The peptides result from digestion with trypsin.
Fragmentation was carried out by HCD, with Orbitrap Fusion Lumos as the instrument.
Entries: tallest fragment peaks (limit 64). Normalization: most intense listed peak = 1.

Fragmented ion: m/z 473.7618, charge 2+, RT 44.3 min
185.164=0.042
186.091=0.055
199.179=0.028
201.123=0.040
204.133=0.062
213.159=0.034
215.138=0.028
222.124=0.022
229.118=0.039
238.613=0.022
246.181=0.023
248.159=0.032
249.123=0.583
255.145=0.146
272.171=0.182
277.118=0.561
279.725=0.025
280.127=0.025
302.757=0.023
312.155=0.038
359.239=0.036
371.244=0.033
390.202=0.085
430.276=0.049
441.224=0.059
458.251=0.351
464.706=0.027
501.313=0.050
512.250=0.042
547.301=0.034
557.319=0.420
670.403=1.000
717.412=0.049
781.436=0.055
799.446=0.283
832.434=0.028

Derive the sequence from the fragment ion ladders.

The precursor m/z of 473.7618 at charge 2+ translates to a neutral mass of 945.509 Da.

From the C-terminus, the y series, with water plus one proton (19.018) as its origin:
y2 272.171: +253.153 = maybe P + R; order not shown
y3 458.251: +186.080 = W
y4 557.319: +99.068 = V
y5 670.403: +113.084 = L/I
y6 799.446: +129.043 = E
Last y ion to whole peptide (MH+): 147.07 = F

b fragments, read from the N-terminus, starting with one proton (1.007):
b2 277.118: +276.111 = maybe E + F; order not shown
b3 390.202: +113.084 = L/I

Putting the steps together: FELVW[253.153]. This is not a full sequence. Read L as L or I.

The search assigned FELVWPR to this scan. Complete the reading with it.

PR weighs 253.154, for the gap of 253.153.
Its calculated mass is 945.507 Da, and the precursor gives 945.509.

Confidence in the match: 0.99
Identified fragments: int. LV-CO 185.164, int. LV 213.159, a(2) 249.123, y(2)-NH3 255.145, y(2) 272.171, b(2) 277.118, b(3) 390.202, y(3)-NH3 441.224, y(3) 458.251, y(4) 557.319, y(5) 670.403, y(6)-H2O 781.436, y(6) 799.446